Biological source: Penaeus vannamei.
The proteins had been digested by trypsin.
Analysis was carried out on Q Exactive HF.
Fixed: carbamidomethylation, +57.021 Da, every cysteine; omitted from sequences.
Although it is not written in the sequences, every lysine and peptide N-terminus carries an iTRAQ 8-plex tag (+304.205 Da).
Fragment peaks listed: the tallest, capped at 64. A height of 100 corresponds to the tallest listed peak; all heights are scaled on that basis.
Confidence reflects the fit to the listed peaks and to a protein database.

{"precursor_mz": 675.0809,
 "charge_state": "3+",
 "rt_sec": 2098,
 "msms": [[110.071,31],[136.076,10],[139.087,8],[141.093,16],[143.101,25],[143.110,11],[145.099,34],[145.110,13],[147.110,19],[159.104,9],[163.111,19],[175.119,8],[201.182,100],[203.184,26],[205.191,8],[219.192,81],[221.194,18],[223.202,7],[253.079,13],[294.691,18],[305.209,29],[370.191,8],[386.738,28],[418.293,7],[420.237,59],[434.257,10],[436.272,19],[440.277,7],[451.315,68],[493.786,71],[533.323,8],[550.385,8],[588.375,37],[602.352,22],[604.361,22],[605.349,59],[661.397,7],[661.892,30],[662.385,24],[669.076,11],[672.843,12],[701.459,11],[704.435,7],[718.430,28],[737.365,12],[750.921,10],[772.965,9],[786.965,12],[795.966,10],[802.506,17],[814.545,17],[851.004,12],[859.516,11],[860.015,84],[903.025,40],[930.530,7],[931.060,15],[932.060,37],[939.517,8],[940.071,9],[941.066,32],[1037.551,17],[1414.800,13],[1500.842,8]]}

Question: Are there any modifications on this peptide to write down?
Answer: Negative.

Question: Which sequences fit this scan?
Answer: DIEKDLLHK
Estimated confidence: 0.99

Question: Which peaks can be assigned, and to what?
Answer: y1 = 451.315, y2 = 588.375, y2²⁺ = 294.691, y3 = 701.459, y4 = 814.545, y8²⁺ = 802.506, b1 = 420.237, b2 = 533.323, b5²⁺ = 605.349, b6²⁺ = 661.892, b7²⁺ = 718.430, b8²⁺ = 786.965, prec-H2O³⁺ = 669.076, imm(H) = 110.071